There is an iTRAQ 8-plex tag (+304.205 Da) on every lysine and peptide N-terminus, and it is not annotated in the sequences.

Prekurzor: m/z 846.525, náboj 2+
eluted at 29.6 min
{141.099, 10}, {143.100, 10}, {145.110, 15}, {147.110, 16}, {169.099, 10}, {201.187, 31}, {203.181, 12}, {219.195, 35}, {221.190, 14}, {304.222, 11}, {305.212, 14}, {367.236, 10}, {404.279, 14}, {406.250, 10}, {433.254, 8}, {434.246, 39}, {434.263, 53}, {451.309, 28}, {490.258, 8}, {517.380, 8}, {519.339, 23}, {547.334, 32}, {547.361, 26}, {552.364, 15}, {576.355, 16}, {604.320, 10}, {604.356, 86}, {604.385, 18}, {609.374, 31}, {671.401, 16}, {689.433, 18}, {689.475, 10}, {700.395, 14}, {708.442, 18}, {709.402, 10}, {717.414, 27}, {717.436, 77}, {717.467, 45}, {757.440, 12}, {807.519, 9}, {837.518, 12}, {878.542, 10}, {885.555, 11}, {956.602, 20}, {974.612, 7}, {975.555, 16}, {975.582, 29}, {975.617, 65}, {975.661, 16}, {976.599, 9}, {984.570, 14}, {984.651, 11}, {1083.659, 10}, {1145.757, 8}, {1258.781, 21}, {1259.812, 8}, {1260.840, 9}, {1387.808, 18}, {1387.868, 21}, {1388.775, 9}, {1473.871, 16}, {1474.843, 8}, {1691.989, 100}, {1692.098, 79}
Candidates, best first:
1. ELGIPAVVGTK (99%)
Modified residues: only the fixed ones
Formula: C63[13C]14H134N18[15N]2O21
Calculated mass: 1691.0443 Da
Share of listed intensity explained: 46%
Cleavages seen: 10 of 10
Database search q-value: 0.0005
From protein: Phosphoenolpyruvate synthase (TEU_06000, A0A097QTV2)
Residues: 424-434
Taxon: Thermococcus eurythermalis
Order taken from the database: none
Peak annotations:
604.356	b(3)
717.436	b(4)
975.617	y(7)
434.263	b(1)
547.334	b(2)
609.374	y(3)
451.309	y(1)
519.339	a(2)
1258.781	y(10)
956.602	a(7)
689.433	a(4)
708.442	y(4)
576.355	a(3)
552.364	y(2)
305.212	cleaved tag
404.279	y(5)²⁺
984.570	b(7)
837.518	p-H2O²⁺
885.555	b(6)
878.542	y(6)
141.099	internal PA-CO
169.099	internal PA
367.236	internal PAVV
406.250	a(1)
1083.659	b(8)
807.519	y(5)
1145.757	y(9)

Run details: The sample under study is from Thermococcus eurythermalis. The sample: strain: A501; material: cells; medium: Thermococcales rich medium; time: mid-exponential phase; mixed conditions: pH 4, pH 7 (control), pH 9; genome: CP008887-CP008888. The protein sample was treated with trypsin for digestion. Data acquired on TripleTOF 5600.